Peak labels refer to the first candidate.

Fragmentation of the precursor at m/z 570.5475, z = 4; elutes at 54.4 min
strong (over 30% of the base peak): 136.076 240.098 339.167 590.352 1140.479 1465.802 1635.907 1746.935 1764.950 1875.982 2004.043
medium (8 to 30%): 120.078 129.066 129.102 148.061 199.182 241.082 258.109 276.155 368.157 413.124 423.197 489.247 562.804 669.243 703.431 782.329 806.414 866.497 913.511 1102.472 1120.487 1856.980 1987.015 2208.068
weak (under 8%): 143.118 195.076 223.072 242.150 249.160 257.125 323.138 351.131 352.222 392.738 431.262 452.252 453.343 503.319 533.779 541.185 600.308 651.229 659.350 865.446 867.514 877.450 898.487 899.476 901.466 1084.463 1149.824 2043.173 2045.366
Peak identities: 148.061 y(1); 276.155 y(2); 503.319 y(4); 590.352 y(5); 703.431 y(6); 352.222 y(6)++; 866.497 y(7); 1465.802 y(12); 1635.907 y(14); 1764.950 y(15); 258.109 b(2); 1746.935 y(15)-H2O; 1875.982 y(16)-H2O; 240.098 b(2)-H2O; 241.082 b(2)-NH3; 368.157 b(3)-H2O; 257.125 internal QQ; 136.076 Y immonium
Match: EQQEEGINRLTDYISKVKE
Reliability: very high
Alternative assignments: none found
Monoisotopic mass: 2278.1441 Da | Precursor mass error: +7.4 ppm | Intensity explained: 44% | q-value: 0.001 | Taxon: Homo sapiens | Measured neutral mass: 2278.161 Da | Residues whose order the peaks leave open: E1-Q2, Q3-E4, G6-I7, N8-D12, K16-V17

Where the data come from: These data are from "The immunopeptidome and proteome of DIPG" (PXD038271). The sample was prepared from Homo sapiens. The samples were not digested with a protease.